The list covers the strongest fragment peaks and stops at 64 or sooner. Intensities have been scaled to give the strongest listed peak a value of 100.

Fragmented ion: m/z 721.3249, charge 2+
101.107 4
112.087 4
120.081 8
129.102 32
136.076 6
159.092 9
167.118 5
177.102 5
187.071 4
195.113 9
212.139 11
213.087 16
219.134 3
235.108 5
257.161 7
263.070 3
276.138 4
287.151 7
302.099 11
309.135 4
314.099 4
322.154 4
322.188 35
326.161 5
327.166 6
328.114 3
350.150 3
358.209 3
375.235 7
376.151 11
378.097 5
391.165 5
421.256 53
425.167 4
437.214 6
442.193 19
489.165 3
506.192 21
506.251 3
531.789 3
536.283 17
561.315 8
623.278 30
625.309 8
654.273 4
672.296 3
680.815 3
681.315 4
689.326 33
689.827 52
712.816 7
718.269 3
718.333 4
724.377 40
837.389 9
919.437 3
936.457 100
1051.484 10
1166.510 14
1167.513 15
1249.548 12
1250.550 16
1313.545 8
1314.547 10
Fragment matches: 219.134 is y2 | 375.235 is y3 | 561.315 is y4 | 724.377 is y5 | 936.457 is y7 | 1051.484 is y8 | 1166.510 is y9 | 1313.545 is y10 | 276.138 is b2 | 391.165 is b3 | 506.192 is b4 | 718.269 is b6 | 358.209 is y3-NH3 | 919.437 is y7-NH3 | 1249.548 is y10-CH4SO | 212.139 is b2-CH4SO | 327.166 is b3-CH4SO | 442.193 is b4-CH4SO | 489.165 is b4-NH3 | 654.273 is b10-NH3²⁺ | 101.107 is a1 | 689.326 is precursor-CH4SO²⁺ | 712.816 is precursor-NH3²⁺ | 328.114 is int. DDP | 376.151 is int. PDY | 378.097 is int. M[+15.9949]DD | 506.251 is int. YWR | 718.333 is int. PDYWR | 112.087 is Imm-R-NH3 | 136.076 is Imm-Y | 159.092 is Imm-W | 689.827 is precursor-CH4SO²⁺ M+1 | 1167.513 is y9 M+1 | 1250.550 is y10-CH4SO M+1 | 1314.547 is y10 M+1
Suggested sequence: KM[+15.9949]DDPDYWRTV
Est. probability: 0.99
Mods: oxidation on M2; Elemental formula: C63H92N16O21S; Explained intensity: 60%; Backbone bonds with an ion: 8 of 10; Species: Homo sapiens; Observed mass: 1440.635 Da

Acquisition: The sample was obtained from Homo sapiens. Experimental condition: run type: fraction series; strain: SK-N-MC expressing HLA-A*02:01; material: cells; health: Ewing sarcoma; treatment: interferon gamma; dose: 100 IU/mL; time: 24 h; extract: HLA class I peptides (bb7.2 immunoprecipitation); fraction: 10. Protease treatment was omitted before the peptides were measured. Instrument: Orbitrap Fusion (fragmentation by HCD).